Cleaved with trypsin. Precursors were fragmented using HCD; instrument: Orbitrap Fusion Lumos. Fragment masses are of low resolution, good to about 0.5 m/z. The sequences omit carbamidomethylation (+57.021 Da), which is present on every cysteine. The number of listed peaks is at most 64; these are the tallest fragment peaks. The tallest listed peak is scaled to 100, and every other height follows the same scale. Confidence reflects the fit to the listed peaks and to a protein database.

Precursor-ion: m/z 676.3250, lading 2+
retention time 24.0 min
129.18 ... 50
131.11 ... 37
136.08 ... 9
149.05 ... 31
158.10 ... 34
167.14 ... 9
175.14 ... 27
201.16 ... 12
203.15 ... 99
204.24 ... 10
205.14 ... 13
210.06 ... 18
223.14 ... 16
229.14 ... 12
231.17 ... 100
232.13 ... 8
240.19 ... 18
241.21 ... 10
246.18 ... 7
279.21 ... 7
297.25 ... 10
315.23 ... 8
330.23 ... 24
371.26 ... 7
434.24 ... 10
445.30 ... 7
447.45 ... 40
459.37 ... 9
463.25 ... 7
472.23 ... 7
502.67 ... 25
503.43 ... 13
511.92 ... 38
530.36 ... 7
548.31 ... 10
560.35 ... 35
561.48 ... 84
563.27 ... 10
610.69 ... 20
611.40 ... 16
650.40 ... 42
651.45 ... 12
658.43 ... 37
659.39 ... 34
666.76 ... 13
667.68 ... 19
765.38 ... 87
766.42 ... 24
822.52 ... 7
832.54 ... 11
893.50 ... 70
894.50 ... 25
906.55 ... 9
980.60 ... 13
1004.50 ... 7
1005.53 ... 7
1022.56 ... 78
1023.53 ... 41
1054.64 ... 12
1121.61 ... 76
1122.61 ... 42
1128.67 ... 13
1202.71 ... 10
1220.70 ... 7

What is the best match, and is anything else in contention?
MVVEKDSECVR (almost certain, 99%)

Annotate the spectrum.
b2+ (231.17), a2+ (203.15), y6+ (765.38), y9++ (561.48), y8+ (1022.56), y9+ (1121.61), y7+ (893.50), y5+ (650.40), y9+ isotope (1122.61), y8+ isotope (1023.53), y7++ (447.45), y8++ (511.92), y1+ (175.14), y7+ isotope (894.50), y6+ isotope (766.42), b3+ (330.23), prec-H2O++ (667.68), y5+ isotope (651.45), y4+ (563.27), y3+ (434.24), y10-H2O+ (1202.71), b4+ (459.37), y8-H2O+ (1004.50), y10+ (1220.70)

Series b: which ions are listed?
b2, b3 and b4.